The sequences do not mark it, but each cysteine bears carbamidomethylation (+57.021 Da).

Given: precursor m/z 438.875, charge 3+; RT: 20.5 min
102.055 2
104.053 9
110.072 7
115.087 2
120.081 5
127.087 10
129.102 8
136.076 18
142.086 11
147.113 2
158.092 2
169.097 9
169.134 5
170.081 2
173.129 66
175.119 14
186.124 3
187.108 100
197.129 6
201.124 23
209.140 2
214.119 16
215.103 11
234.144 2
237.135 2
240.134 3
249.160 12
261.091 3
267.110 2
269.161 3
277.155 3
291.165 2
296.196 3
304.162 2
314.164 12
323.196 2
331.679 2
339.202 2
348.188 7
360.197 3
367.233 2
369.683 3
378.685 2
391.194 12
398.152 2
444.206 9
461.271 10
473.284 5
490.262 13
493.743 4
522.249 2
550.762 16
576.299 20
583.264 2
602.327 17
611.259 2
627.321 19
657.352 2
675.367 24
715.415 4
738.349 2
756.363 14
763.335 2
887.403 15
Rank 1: DVGGVMEHVSER
Confidence in the match: 0.99
Also possible: n/a
Elemental formula: C53H87N17O20S
Theoretical neutral mass: 1313.6034 Da
Share of listed intensity explained: 49%
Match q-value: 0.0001
Protein match: Uncharacterized protein (MXAN_2522, Q1D9D2)
Neutral mass: 1313.603 Da
Order not shown by the fragments: D1-V2
Fragment ions:
102.06  E immonium
104.05  M immonium
110.07  H immonium
158.09  y1-NH3
175.12  y1
187.11  a2
209.14  int(HV-CO)
214.12  int(VGG)
215.10  b2
237.14  int(HV)
261.09  int(ME)
267.11  int(EH)
304.16  y2
314.16  y5++
369.68  y6-H2O++
378.69  y6++
391.19  y3
398.15  int(MEH)
444.21  y7++
490.26  y4
493.74  y8++
522.25  y9++
550.76  y10++
627.32  y5
738.35  y6-H2O
756.36  y6
887.40  y7
Likely co-fragmented peptide: YLELGQR/2 at m/z 439.74, with b2 277.16, y3 360.20, y4 473.28, b5 576.30, y5 602.33, y6 715.42

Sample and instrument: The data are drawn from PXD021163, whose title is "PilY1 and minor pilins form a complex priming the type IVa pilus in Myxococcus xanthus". Sample source (organism): Myxococcus xanthus DK 1622. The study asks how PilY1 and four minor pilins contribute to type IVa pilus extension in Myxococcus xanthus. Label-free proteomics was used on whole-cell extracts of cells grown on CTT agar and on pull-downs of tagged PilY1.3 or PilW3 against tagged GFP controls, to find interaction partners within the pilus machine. The proteins underwent trypsin digestion. MS instrument: Q Exactive.